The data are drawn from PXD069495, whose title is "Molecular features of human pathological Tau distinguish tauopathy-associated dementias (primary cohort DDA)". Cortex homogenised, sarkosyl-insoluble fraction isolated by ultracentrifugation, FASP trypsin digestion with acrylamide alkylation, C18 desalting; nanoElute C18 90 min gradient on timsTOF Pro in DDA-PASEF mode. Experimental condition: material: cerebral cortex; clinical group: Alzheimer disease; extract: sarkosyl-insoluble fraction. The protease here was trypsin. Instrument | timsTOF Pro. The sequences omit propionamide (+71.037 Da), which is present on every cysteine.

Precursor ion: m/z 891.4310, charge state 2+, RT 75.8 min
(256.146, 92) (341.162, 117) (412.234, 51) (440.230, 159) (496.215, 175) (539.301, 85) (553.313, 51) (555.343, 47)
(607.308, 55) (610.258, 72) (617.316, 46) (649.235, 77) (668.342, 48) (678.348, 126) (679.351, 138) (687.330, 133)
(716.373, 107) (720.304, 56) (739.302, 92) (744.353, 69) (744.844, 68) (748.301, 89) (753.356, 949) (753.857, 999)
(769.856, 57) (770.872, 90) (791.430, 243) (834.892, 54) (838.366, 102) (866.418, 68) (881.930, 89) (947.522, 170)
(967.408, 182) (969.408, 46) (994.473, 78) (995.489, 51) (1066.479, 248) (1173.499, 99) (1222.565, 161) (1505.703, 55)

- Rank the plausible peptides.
  LYPWGVVEVENPEHN
Certainty: near certain
Other possibilities: none close

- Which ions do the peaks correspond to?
  496.215 y4 | 610.258 y5 | 739.302 y6 | 838.366 y7 | 967.408 y8 | 1066.479 y9 | 1222.565 y11 | 1505.703 y13 | 753.356 y13++ | 834.892 y14++ | 617.316 b5 | 716.373 b6 | 744.353 y13-H2O++ | 744.844 y13-NH3++ | 341.162 internal PWG | 440.230 internal PWGV | 539.301 internal PWGVV | 668.342 internal PWGVVE | 753.857 y13++ isotope